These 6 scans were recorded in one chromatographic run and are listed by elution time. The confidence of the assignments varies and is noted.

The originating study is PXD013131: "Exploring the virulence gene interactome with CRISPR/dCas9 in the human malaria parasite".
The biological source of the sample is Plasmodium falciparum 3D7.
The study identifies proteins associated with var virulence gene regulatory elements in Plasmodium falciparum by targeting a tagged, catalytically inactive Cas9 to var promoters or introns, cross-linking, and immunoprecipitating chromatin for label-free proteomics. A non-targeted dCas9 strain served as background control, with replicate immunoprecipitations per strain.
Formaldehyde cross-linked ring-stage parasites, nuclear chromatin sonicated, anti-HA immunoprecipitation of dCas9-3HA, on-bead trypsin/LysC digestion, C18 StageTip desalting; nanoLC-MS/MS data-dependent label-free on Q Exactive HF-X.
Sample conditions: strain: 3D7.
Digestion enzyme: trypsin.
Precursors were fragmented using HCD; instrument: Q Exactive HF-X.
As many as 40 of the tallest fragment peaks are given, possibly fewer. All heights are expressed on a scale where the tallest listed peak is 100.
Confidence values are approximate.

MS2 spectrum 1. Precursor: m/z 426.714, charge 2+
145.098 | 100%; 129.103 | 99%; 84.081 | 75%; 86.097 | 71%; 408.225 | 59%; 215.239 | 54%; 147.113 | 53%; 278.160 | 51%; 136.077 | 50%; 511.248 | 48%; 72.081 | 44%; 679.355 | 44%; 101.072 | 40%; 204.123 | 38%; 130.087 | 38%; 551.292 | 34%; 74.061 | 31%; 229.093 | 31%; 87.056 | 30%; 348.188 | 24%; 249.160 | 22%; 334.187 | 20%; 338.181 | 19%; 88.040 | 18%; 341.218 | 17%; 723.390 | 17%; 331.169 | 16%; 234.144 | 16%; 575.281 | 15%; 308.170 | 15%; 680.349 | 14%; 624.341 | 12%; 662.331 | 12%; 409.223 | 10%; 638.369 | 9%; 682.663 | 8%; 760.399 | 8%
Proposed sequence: NNIYNSK (confidence 85%)
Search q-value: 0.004; Observed mass: 851.413 Da; Residues whose order the peaks leave open: none
Peak labels: 147.113 (y_1); 234.144 (y_2); 348.188 (y_3); 511.248 (y_4); 624.341 (y_5); 229.093 (b_2); 129.103 (y_1-H2O); 130.087 (y_1-NH3); 87.056 (a_1); 84.081 (imm K-NH3); 86.097 (imm L/I); 136.077 (imm Y)

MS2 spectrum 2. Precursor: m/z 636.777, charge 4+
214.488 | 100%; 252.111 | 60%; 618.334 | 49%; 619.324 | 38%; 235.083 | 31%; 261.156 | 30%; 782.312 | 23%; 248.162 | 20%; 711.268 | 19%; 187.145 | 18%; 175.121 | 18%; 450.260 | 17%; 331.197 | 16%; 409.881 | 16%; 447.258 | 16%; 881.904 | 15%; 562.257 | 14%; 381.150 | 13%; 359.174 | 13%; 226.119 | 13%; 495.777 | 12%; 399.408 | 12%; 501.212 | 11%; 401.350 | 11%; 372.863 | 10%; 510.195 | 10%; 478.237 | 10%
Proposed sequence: NHEESNANMNNHNSFNDKSVNK (confidence 90%)
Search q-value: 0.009; Protein's organism: Plasmodium falciparum; Observed mass: 2543.079 Da; Residues whose order the peaks leave open: N1-H2, S5-N6, N8-K18, S19-V20, N21-K22
Peak labels: 261.156 (y_2); 447.258 (y_4); 881.904 (y_15^2); 252.111 (b_2); 381.150 (b_3); 510.195 (b_4); 711.268 (b_6); 782.312 (b_7); 235.083 (b_2-NH3)

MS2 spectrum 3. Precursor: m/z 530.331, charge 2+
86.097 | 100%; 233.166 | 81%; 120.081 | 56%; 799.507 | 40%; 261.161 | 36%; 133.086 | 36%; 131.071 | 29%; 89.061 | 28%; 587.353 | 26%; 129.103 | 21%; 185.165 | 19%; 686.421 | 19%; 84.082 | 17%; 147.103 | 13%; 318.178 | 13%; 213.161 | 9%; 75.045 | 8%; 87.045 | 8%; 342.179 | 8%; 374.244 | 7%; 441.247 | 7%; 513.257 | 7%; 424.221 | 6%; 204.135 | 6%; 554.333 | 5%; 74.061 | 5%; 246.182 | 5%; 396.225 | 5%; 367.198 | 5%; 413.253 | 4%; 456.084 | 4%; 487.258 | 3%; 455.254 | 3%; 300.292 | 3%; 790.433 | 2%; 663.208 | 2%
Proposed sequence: FILVGGNLVK (confidence 70%)
Observed mass: 1058.647 Da
Peak labels: 246.182 (y_2); 686.421 (y_7); 799.507 (y_8); 261.161 (b_2); 374.244 (b_3); 587.353 (b_6); 129.103 (y_1-H2O); 233.166 (a_2); 185.165 (internal LV-CO); 213.161 (internal LV); 342.179 (internal GGNL); 84.082 (imm K-NH3); 86.097 (imm L/I); 120.081 (imm F)

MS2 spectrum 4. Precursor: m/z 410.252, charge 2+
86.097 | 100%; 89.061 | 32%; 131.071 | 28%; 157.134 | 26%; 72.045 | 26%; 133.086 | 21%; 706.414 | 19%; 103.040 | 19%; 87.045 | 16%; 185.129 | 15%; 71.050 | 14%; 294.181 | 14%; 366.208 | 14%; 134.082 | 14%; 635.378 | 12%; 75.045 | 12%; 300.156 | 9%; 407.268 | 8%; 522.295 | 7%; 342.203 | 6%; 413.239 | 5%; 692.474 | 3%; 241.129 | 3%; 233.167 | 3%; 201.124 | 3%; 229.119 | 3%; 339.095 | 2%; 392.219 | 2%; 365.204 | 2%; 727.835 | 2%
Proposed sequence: none found
Observed mass: 818.489 Da

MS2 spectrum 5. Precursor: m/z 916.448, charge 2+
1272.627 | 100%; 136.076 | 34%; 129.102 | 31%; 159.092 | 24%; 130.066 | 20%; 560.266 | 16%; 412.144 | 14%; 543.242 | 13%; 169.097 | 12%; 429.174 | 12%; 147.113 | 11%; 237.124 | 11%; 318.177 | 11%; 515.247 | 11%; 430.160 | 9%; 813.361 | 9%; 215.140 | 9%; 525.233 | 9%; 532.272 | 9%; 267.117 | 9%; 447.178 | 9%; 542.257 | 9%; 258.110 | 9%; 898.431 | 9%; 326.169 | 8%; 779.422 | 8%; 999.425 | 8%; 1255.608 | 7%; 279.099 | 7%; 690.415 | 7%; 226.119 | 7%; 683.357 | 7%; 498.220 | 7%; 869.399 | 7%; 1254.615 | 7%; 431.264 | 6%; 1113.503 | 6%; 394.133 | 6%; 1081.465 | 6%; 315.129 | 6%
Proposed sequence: SSGTNIPSYLENFQFK (confidence 90%)
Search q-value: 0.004; Protein's organism: Plasmodium falciparum; Observed mass: 1830.881 Da; Residues whose order the peaks leave open: S1-N5, P7-E11, N12-F15
Peak labels: 147.113 (y_1); 683.357 (y_5); 1272.627 (y_10); 447.178 (b_5); 560.266 (b_6); 129.102 (y_1-H2O); 1254.615 (y_10-H2O); 1255.608 (y_10-NH3); 315.129 (b_4-H2O); 429.174 (b_5-H2O); 430.160 (b_5-NH3); 542.257 (b_6-H2O); 543.242 (b_6-NH3); 532.272 (a_6); 136.076 (imm Y)

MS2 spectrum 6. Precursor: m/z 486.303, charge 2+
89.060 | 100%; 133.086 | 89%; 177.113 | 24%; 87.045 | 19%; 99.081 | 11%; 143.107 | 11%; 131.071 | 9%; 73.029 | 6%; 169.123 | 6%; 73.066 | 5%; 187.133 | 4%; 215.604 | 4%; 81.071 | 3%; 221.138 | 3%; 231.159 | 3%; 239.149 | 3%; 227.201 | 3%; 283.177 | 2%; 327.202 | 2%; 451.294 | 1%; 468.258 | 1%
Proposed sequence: unknown
Observed mass: 970.591 Da